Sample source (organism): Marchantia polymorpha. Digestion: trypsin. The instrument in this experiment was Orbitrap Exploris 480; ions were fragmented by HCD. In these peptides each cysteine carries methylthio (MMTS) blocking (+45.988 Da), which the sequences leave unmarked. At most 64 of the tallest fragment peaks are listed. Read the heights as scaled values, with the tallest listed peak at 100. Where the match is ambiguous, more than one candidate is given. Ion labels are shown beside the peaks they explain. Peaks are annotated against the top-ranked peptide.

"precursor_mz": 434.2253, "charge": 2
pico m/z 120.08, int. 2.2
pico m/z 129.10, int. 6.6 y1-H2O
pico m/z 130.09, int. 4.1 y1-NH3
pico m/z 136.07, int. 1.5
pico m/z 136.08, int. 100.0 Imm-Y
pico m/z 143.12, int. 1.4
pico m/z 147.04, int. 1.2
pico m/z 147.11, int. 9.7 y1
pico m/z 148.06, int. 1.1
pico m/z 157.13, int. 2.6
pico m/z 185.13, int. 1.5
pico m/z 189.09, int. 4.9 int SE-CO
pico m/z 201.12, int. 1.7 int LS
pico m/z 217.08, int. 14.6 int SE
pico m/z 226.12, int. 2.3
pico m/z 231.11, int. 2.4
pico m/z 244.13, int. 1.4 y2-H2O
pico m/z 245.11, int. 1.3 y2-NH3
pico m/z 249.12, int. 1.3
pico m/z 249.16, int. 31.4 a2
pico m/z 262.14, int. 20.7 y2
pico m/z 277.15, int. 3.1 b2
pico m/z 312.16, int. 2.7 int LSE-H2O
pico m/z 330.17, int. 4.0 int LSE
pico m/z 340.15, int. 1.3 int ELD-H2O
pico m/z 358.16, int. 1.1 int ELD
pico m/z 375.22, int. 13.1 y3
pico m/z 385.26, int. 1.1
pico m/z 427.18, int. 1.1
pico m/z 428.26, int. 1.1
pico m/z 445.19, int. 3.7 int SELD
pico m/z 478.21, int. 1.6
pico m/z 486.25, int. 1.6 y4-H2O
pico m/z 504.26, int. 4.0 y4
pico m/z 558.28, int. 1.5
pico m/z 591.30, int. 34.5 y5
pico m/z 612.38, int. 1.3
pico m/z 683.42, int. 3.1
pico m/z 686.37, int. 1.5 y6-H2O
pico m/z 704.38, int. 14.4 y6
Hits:
1) YLSELDK (99%)
Mods: none | Calculated monoisotopic mass: 866.4385 Da | Cleavages seen: 6 of 6 | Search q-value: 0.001 | Measured neutral mass: 866.436 Da